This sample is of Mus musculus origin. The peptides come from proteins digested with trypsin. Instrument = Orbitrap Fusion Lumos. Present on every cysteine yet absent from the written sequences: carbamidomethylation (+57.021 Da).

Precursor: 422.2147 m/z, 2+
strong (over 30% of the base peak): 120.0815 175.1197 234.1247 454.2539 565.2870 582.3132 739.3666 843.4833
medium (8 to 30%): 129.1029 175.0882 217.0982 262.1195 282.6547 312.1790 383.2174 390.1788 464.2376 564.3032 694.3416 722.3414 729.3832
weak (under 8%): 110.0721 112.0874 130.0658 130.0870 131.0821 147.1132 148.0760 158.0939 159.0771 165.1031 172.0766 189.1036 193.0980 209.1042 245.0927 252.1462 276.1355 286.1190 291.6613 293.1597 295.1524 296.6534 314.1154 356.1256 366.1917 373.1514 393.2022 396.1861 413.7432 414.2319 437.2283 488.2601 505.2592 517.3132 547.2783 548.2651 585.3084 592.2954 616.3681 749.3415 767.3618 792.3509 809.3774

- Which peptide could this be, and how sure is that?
  NFQAAHR
Confidence: very strong
Runners-up: none found

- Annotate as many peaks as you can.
  175.12 y1, 312.18 y2, 383.22 y3, 454.25 y4, 582.31 y5, 291.66 y5^2, 729.38 y6, 262.12 b2, 390.18 b3, 158.09 y1-NH3, 295.15 y2-NH3, 366.19 y3-NH3, 437.23 y4-NH3, 565.29 y5-NH3, 245.09 b2-NH3, 373.15 b3-NH3, 234.12 a2, 209.10 internal-AH, 276.14 internal-FQ, 110.07 H immonium, 112.09 R-NH3 immonium, 120.08 F immonium

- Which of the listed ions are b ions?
  b2 and b3.

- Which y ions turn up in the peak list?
  y1, y2, y3, y4, y5 and y6.

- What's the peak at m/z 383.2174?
  The ion y3 gives the peak at m/z 383.2174; it corresponds to the last 3 residues (AHR), charge 1+.